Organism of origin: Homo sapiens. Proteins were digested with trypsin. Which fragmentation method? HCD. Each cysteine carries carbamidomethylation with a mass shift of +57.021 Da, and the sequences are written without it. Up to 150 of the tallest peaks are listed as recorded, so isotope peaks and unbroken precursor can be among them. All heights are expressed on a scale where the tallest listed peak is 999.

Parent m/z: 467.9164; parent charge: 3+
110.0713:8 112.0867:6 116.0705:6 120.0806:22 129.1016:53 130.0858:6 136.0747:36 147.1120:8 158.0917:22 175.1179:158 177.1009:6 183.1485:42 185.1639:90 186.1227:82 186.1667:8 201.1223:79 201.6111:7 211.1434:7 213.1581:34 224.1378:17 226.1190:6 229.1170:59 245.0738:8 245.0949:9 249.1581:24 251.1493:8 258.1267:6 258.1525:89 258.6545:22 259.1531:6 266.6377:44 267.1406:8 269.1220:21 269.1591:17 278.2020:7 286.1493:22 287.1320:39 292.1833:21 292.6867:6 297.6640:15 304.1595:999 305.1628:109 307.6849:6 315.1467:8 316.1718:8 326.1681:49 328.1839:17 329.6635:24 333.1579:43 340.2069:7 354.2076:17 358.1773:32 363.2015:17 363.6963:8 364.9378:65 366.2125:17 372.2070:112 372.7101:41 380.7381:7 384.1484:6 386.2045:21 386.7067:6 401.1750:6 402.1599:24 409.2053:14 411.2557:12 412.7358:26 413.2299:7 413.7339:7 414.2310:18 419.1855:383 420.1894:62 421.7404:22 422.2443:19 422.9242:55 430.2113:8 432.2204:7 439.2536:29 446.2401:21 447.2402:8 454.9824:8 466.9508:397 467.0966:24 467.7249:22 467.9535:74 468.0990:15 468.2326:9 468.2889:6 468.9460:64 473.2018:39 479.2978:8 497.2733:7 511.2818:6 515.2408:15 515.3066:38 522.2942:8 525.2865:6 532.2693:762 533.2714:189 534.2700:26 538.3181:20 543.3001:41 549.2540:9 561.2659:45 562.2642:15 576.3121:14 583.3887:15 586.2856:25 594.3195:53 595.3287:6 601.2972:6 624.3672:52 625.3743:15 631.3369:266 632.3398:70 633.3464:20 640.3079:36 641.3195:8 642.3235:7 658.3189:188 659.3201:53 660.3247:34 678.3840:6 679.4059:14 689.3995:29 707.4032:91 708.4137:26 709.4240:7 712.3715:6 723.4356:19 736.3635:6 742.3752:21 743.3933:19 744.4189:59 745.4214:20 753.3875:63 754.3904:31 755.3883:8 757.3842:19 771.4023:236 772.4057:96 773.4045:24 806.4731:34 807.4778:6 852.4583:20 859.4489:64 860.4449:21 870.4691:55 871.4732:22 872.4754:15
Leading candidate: GKM[+15.9949]PIDLVIDER (almost certain, 99%)
Modified residues: oxidation on M3; Chemical formula: C60H104N16O20S; Theoretical neutral mass: 1400.7334 Da; Precursor error: -4.3 ppm
Peak annotations: 304.1595 -> y2 | 532.2693 -> y4 | 419.1855 -> y3 | 631.3369 -> y5 | 771.4023 -> b7 | 533.2714 -> y4 iso1 | 658.3189 -> b6 | 175.1179 -> y1 | 305.1628 -> y2 iso1 | 772.4057 -> b7 iso1 | 707.4032 -> b7-CH4SO | 185.1639 -> internal-LV-CO | 186.1227 -> b2 | 201.1223 -> internal-ID-CO | 632.3398 -> y5 iso1 | 859.4489 -> y7 | 753.3875 -> b7-H2O | 420.1894 -> y3 iso1 | 744.4189 -> y6 | 229.1170 -> internal-ID | 870.4691 -> b8 | 659.3201 -> b6 iso1 | 594.3195 -> b6-CH4SO | 326.1681 -> internal-PID | 266.6377 -> y4++ | 333.1579 -> b3 | 183.1485 -> internal-PI-CO | 473.2018 -> internal-M[+15.9949]PID | 287.1320 -> y2-NH3 | 640.3079 -> b6-H2O | 806.4731 -> b8-CH4SO | 660.3247 -> b6 iso2 | 213.1581 -> internal-LV | 358.1773 -> internal-M[+15.9949]PI | 754.3904 -> b7-H2O iso1 | 439.2536 -> internal-PIDL | 534.2700 -> y4 iso2 | 773.4045 -> b7 iso2 | 329.6635 -> b6++ | 402.1599 -> y3-NH3 | 871.4732 -> b8 iso1 | 158.0917 -> y1-NH3 | 286.1493 -> y2-H2O | 860.4449 -> y7 iso1 | 386.2045 -> b7++ | 633.3464 -> y5 iso2 | 538.3181 -> internal-PIDLV | 852.4583 -> b8-H2O | 745.4214 -> y6 iso1 | 328.1839 -> internal-DLV | 269.1591 -> b3-CH4SO | 366.2125 -> b4-CH4SO | 515.2408 -> y4-NH3 | 872.4754 -> b8 iso2 | 245.0949 -> internal-M[+15.9949]P | 316.1718 -> y5++ | 245.0738 -> internal-DE | 267.1406 -> y4++ iso1 | 479.2978 -> b5-CH4SO | 186.1667 -> internal-LV-CO iso1 | 430.2113 -> b4 | 315.1467 -> b3-H2O | 755.3883 -> b7-H2O iso2 | 211.1434 -> internal-PI | 112.0867 -> imm(R-NH3) | 401.1750 -> y3-H2O | 807.4778 -> b8-CH4SO iso1 | 258.1267 -> y4-NH3++ | 386.7067 -> b7++ iso1 | 525.2865 -> b5-H2O